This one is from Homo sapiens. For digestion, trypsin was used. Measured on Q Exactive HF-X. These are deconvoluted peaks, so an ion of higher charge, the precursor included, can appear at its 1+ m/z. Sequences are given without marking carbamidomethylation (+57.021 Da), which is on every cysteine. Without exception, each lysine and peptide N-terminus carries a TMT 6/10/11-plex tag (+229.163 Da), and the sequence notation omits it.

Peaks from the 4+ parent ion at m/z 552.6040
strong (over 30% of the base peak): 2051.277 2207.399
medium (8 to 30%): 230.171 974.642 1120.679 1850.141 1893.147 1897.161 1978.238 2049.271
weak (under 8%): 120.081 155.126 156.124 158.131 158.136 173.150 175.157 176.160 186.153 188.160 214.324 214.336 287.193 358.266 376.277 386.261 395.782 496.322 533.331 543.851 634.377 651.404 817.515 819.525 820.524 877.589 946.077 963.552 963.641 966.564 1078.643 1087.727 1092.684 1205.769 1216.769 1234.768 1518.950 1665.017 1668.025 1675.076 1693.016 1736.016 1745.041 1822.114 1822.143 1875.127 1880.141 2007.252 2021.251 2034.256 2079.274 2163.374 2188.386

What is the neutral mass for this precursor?
2206.387 Da, obtained as 4 × (m/z − 1.00728).

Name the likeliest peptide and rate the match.
1. GVFTKELPSGKK, probability 99%

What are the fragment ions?
2207.399 -> p; 230.171 -> intact tag; 974.642 -> y5; 1120.679 -> b6; 1087.727 -> y6; 376.277 -> y1; 386.261 -> b2; 1092.684 -> a6; 358.266 -> a2; 533.331 -> b3; 1822.143 -> y10; 287.193 -> b1; 1216.769 -> y7; 634.377 -> b4; 496.322 -> b5^2; 1675.076 -> y9; 120.081 -> F immonium; 395.782 -> y3^2; 877.589 -> y4

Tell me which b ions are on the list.
b1, b2, b3, b4, b5 and b6.